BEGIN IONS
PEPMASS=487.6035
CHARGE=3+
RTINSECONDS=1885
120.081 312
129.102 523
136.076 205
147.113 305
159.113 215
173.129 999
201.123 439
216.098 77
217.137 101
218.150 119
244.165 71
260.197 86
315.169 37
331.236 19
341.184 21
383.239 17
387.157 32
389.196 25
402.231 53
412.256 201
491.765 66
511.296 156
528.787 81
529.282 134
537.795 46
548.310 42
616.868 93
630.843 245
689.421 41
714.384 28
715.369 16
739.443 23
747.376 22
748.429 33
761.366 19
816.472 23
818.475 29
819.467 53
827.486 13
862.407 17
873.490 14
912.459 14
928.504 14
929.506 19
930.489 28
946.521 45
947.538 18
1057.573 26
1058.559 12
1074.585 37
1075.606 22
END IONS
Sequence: SISVQQEKETIAK, 99%
Modified residues: none
Error: +0.3 ppm
Matched intensity: 58%
Backbone bonds with an ion: 7 of 12
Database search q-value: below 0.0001
Protein: ATP synthase peripheral stalk subunit b, mitochondrial (Atp5pb, Q9CQQ7)
Protein positions: 226-238
Species: Mus musculus
Neutral mass: 1459.789 Da
Fragment annotation: 129.102 = y_1-H2O, 147.113 = y_1, 173.129 = a_2, 201.123 = b_2, 218.150 = y_2, 315.169 = int SVQ, 331.236 = y_3, 528.787 = y_9-H2O++, 529.282 = y_9-NH3++, 537.795 = y_9++, 630.843 = y_11++, 689.421 = y_6, 928.504 = y_8-H2O, 946.521 = y_8, 1074.585 = y_9

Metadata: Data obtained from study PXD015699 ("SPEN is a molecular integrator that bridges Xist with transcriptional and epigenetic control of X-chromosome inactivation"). Species of origin: Mus musculus. Sample details: material: nuclear extract; extract: GFP-trap immunoprecipitate. Protein digestion was performed with trypsin. Instrument = Q Exactive HF-X; fragmentation = HCD.